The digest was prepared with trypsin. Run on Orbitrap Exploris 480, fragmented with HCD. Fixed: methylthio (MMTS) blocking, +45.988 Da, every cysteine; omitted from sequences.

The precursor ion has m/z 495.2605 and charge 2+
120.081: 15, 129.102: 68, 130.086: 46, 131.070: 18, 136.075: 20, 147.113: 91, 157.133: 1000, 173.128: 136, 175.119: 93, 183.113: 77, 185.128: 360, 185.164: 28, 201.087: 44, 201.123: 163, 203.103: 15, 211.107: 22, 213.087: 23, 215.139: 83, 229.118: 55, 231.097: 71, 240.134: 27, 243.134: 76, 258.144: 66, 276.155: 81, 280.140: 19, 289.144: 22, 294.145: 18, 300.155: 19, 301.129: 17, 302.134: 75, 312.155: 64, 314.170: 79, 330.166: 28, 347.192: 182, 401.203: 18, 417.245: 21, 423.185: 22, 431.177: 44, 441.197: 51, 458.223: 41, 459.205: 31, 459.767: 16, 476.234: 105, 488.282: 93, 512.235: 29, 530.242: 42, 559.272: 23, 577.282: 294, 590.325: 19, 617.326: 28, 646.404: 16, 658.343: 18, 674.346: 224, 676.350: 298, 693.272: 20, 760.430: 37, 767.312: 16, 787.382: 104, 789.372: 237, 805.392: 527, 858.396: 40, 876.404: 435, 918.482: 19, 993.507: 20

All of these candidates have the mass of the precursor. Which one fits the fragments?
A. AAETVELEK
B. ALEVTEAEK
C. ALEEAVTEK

B - ALEVTEAEK. How many b and y ions match? 3 for A, 11 for B and 7 for C.

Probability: 99%
Peak assignments:
129.102 → y1-H2O
130.086 → y1-NH3
147.113 → y1
157.133 → a2
185.128 → b2
201.087 → EA internal
203.103 → TE-CO internal
211.107 → EV-H2O internal
213.087 → TE-H2O internal
215.139 → LE-CO internal
229.118 → EV internal
231.097 → TE internal
243.134 → LE internal
258.144 → y2-H2O
276.155 → y2
280.140 → y5-H2O(2+)
289.144 → y5(2+)
302.134 → TEA internal
314.170 → b3
330.166 → y3-NH3
347.192 → y3
401.203 → VTEA internal
431.177 → TEAE internal
458.223 → y4-H2O
459.205 → y4-NH3
476.234 → y4
559.272 → y5-H2O
577.282 → y5
658.343 → y6-H2O
676.350 → y6
787.382 → y7-H2O
805.392 → y7
918.482 → y8
Probable co-eluting peptide: ISDGEALER (2+, m/z 495.25): y1 175.119, b2 201.123, y3 417.245, y4 488.282, y5 617.326, y6 674.346, y7 789.372, y8 876.404